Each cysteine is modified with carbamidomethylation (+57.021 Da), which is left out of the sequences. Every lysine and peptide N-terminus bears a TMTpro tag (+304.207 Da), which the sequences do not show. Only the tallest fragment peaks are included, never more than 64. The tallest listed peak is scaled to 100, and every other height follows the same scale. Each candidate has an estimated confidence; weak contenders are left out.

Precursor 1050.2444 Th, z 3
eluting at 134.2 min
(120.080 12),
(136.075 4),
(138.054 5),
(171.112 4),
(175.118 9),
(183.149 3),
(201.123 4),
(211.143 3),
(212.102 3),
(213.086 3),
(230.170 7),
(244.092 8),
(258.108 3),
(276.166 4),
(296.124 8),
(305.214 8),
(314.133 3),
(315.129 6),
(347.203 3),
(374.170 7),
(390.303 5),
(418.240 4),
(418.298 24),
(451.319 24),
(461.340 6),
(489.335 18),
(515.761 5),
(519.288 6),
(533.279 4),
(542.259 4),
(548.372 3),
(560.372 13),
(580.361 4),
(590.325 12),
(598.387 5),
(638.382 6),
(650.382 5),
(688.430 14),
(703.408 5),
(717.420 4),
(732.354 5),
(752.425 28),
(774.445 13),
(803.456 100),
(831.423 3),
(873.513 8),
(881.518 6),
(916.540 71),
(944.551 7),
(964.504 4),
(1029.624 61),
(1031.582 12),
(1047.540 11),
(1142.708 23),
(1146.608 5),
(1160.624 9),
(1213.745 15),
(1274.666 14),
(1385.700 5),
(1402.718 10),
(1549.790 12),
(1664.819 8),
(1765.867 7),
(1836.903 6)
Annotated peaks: 120.080 (immonium F), 171.112 (internal AV), 175.118 (y1), 244.092 (internal QD), 276.166 (y2), 305.214 (intact tag), 315.129 (internal AQD), 347.203 (y3), 390.303 (a1), 418.240 (y4), 418.298 (b1), 461.340 (a2), 489.335 (b2), 519.288 (y5), 560.372 (b3), 590.325 (y6), 688.430 (b4), 703.408 (y7), 774.445 (y8), 803.456 (b5), 873.513 (y9), 916.540 (b6), 944.551 (y10), 1029.624 (b7), 1031.582 (y11), 1142.708 (b8), 1160.624 (y12), 1213.745 (b9), 1274.666 (y13), 1385.700 (y14-NH3), 1402.718 (y14), 1549.790 (y15), 1664.819 (y16), 1765.867 (y17), 1836.903 (y18)
Peptide call: IAAQDLLLAVATDFQNESAVALATAATR
Confidence: near certain
Modified residues: only the fixed ones; Formula: C132[13C]7H231N35[15N]2O45; Monoisotopic mass: 3147.7100 Da; Explained intensity: 75%; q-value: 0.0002; Protein match: Importin-9 (Ipo9, Q91YE6); Location: 400-427; Neutral mass: 3147.711 Da

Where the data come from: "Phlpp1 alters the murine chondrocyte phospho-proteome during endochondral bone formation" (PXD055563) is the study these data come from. Sample organism: Mus musculus. Digestion protease: trypsin. Spectra were acquired on Orbitrap Fusion Lumos.